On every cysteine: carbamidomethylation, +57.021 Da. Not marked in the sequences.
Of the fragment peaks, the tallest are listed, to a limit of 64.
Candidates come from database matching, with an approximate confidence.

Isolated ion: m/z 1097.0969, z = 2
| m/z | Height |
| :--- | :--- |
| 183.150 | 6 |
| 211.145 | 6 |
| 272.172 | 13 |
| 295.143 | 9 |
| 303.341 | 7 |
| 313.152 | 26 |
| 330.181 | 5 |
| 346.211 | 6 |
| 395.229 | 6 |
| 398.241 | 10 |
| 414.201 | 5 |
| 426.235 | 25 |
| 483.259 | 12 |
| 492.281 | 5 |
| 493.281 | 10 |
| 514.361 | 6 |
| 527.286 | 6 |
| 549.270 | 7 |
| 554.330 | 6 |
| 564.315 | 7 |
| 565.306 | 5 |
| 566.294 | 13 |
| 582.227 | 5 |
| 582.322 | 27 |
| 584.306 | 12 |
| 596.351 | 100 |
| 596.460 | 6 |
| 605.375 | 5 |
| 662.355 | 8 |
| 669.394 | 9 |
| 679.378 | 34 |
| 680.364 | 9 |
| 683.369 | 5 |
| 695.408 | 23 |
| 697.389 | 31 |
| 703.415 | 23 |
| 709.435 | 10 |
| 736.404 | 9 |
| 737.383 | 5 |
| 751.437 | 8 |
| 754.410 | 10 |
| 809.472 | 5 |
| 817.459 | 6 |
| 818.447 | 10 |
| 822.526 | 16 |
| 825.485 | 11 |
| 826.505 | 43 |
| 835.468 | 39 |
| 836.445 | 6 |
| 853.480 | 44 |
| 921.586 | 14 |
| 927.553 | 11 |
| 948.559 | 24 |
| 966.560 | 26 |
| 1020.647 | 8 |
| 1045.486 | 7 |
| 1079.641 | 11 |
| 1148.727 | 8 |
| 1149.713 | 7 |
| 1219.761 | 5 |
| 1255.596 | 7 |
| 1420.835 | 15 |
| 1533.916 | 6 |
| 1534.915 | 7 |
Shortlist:
  DSIENTLSNAQVVLIPAGVPR - 99%
Modified residues: none | Molecular formula: C95H161N27O32 | Theoretical neutral mass: 2192.1801 Da | Precursor mass error: -0.4 ppm
Marked peaks:
272.172 y2+
398.241 AQVV internal
596.351 y6+
709.435 y7+
809.472 y16-NH3++
822.526 y8+
921.586 y9+
1020.647 y10+
1045.486 b10+
1148.727 y11+
1219.761 y12+
1255.596 b12-NH3+
1420.835 y14+
1533.916 y15+
1534.915 y15+ isotope

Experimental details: Digestion was done with trypsin. Fragmentation technique: HCD.